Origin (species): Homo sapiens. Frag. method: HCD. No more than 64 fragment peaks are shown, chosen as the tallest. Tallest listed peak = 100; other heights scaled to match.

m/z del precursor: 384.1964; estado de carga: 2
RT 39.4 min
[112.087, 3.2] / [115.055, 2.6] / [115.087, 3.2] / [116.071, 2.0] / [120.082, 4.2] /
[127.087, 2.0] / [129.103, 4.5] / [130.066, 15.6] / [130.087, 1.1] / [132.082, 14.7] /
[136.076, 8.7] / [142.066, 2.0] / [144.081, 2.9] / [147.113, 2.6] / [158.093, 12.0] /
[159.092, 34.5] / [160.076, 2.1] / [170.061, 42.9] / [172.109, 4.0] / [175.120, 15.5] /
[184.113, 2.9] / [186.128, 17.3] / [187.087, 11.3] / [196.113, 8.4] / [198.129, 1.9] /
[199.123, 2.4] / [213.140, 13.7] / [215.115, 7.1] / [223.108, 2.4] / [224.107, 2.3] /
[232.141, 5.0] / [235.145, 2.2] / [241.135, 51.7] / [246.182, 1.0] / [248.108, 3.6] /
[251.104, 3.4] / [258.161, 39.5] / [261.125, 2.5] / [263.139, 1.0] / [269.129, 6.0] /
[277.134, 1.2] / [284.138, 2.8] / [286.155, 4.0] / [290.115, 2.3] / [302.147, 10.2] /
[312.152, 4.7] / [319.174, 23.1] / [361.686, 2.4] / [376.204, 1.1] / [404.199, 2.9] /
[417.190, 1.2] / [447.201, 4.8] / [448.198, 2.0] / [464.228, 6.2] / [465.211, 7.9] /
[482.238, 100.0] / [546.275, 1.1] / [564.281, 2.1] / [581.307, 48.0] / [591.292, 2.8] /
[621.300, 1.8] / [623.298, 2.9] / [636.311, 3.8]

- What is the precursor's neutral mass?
  Result 766.378 Da; calc: (m/z − 1.00728) × 2.

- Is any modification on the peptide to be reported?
  No, none.

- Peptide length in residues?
  6 residues.

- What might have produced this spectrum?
  WVYSGR
Certainty: 0.99

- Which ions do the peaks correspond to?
  112.087 imm R-NH3; 136.076 imm Y; 158.093 y1-NH3; 159.092 imm W; 175.120 y1; 215.115 y2-NH3; 223.108 int(YS-CO); 232.141 y2; 235.145 int(VY-CO); 251.104 int(YS); 258.161 a2; 263.139 int(VY); 286.155 b2; 302.147 y3-NH3; 319.174 y3; 464.228 y4-H2O; 465.211 y4-NH3; 482.238 y4; 564.281 y5-NH3; 581.307 y5

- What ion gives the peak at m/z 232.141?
  The ion observed at m/z 232.141 is y2. It represents the last 2 residues (GR), charge 1+.